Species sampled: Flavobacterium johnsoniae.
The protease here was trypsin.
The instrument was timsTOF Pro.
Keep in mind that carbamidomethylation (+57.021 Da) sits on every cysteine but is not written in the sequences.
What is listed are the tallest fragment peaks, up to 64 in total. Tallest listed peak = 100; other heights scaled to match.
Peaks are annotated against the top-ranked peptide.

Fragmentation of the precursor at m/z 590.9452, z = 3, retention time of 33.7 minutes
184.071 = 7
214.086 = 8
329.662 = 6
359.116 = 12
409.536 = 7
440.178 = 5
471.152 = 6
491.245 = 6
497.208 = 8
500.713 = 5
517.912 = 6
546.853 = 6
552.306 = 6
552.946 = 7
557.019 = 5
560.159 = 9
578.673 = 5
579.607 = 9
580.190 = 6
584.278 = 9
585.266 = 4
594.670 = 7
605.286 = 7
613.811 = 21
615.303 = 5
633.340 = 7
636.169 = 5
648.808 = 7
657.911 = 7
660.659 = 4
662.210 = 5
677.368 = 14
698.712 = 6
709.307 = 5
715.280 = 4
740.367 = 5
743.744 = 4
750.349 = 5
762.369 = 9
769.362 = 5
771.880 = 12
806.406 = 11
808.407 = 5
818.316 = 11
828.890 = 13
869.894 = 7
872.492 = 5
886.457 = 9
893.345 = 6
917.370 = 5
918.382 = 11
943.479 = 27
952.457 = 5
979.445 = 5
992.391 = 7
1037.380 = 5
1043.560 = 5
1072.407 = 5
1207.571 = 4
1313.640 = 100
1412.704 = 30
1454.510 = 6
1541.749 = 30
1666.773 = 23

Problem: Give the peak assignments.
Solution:
y6: 677.368
y7: 806.406
y8: 943.479
y10^2: 613.811
y11: 1313.640
y12: 1412.704
y13: 1541.749
y14^2: 828.890
b3: 359.116
y10-NH3^2: 605.286
y11-NH3^2: 648.808
y13-H2O^2: 762.369
b4-H2O: 440.178
precursor-NH3^3: 585.266

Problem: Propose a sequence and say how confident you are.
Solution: NDEVSPWHEAFVNAR
Est. probability: 0.99

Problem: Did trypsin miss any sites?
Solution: Zero.

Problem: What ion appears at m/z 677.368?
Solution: m/z 677.368 = y6; the last 6 residues (AFVNAR), charge 1+.

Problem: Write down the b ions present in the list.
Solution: b3.